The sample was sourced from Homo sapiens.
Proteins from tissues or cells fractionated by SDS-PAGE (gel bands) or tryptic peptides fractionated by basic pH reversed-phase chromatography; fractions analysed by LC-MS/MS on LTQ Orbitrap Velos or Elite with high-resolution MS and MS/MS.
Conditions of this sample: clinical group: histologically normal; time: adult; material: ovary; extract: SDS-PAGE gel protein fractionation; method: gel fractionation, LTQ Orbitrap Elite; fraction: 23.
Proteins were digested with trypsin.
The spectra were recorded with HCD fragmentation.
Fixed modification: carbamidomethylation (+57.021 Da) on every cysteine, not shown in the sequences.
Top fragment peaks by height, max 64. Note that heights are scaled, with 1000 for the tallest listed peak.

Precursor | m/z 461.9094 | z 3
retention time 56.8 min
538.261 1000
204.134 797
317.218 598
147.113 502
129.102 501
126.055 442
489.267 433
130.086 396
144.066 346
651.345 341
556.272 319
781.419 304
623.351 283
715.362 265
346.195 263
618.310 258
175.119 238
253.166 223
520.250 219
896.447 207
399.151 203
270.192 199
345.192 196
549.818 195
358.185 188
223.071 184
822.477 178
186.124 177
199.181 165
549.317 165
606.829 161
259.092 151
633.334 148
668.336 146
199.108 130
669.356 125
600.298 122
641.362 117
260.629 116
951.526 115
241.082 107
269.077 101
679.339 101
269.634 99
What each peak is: y1 +K (147.113); y2 +G (204.134); y3 +L (317.218); y5 +GD (489.267); y6 +E (618.310); y7 +P (715.362); y7^2 (358.185); y10^2 +LRL (549.317); y11^2 +D (606.829); b4 (556.272); b5 +L (669.356); y1-18 (129.102); y1-17 (130.086); y2-18 (186.124); y6-18 (600.298); b2-18 (269.077); b4-18 (538.261); b4-18^2 (269.634); b5-18 (651.345); a1 (144.066); a2 (259.092); a5 (641.362); int. LR (270.192); int. PEGD (399.151); y10^2 isotope (549.818)
Proposed sequence: [+42.0106]-EDLRLPEGDLGK (almost certain)
Mods: acetylation on the N-terminus
Molecular formula: C59H98N16O22
Error: +1.6 ppm